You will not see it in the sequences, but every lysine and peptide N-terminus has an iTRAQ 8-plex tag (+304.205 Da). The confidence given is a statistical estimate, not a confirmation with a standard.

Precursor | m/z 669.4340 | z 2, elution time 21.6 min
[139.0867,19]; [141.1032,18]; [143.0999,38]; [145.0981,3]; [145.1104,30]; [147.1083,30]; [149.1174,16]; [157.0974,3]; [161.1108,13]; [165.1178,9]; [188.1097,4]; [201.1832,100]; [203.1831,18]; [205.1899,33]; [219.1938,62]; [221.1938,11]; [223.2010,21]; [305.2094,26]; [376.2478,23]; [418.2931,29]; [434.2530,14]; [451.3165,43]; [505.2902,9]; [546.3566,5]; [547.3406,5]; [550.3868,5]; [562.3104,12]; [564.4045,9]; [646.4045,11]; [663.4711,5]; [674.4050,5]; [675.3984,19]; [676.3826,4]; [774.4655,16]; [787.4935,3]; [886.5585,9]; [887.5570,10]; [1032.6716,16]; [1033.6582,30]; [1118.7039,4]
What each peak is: {"376.2478": "b1", "451.3165": "y1", "505.2902": "b2", "562.3104": "b3", "564.4045": "y2", "663.4711": "y3", "675.3984": "b4", "774.4655": "b5", "887.5570": "b6"}
Top hit: AEGLVLK
Probability: 0.99
Other candidates: -
Calculated monoisotopic mass: 1336.8540 Da; Mass error: -0.4 ppm; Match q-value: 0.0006; Observed mass: 1336.853 Da

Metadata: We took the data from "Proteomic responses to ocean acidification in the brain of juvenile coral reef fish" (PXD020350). The biological source of the sample is Acanthochromis polyacanthus. Recorded for this sample: material: whole brain; time: juvenile, 5 weeks old; extract: protein, tryptic peptides, SCX fractionated; mixed channels: control and elevated CO2 (short-term, long-term, inter-generational) for sensitive and tolerant parental phenotypes. The protein sample was treated with trypsin for digestion. The mass spectrometer was Q Exactive HF.